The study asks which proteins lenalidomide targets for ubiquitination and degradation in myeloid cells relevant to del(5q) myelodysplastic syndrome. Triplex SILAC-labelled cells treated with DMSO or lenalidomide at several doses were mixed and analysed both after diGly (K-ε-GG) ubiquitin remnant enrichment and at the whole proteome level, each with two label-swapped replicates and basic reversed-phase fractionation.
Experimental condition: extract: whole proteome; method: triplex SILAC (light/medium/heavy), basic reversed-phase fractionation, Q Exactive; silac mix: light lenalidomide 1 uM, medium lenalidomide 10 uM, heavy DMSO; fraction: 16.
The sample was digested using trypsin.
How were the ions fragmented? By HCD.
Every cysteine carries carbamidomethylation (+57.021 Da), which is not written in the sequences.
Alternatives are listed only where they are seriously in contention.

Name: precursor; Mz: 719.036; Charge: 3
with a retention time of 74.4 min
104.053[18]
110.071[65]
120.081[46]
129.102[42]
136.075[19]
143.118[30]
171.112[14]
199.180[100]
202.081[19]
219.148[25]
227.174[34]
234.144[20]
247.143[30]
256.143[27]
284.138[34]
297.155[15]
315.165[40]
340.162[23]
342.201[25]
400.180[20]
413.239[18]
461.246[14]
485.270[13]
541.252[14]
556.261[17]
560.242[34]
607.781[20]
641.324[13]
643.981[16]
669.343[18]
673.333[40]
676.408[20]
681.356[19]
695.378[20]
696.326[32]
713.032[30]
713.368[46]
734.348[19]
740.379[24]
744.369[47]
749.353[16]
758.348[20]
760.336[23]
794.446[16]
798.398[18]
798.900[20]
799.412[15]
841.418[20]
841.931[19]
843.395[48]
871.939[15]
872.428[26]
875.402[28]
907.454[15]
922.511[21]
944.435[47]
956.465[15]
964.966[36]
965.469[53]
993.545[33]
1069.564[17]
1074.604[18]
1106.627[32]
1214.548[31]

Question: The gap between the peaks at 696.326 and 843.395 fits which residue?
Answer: The residue matching the gap of 147.069 is phenylalanine (F), residue mass 147.068.

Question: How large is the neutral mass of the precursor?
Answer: Mass (neutral) 2154.086 Da, computed as (m/z − 1.00728) × 3.

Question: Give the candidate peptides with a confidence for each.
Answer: LIDAFKGVVMHTFGGYANSK
Confidence: 99%

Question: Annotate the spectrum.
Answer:
234.144 → y2
696.326 → y7
843.395 → y8
944.435 → y9
541.252 → y10²⁺
734.348 → y14²⁺
798.398 → y15²⁺
871.939 → y16²⁺
907.454 → y17²⁺
964.966 → y18²⁺
227.174 → b2
342.201 → b3
413.239 → b4
1074.604 → b10
129.102 → y1-H2O
956.465 → y18-NH3²⁺
199.180 → a2
713.032 → p-H2O³⁺
713.368 → p-NH3³⁺
202.081 → int NS
104.053 → imm M
110.071 → imm H
120.081 → imm F
136.075 → imm Y
798.900 → y15²⁺+i
965.469 → y18²⁺+i

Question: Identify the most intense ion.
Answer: You are looking at a2 at m/z 199.180, which corresponds to the first 2 residues (LI), charge 1+, minus CO.

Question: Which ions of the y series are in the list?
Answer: y2, y7, y8, y9, y10, y14, y15, y16, y17 and y18.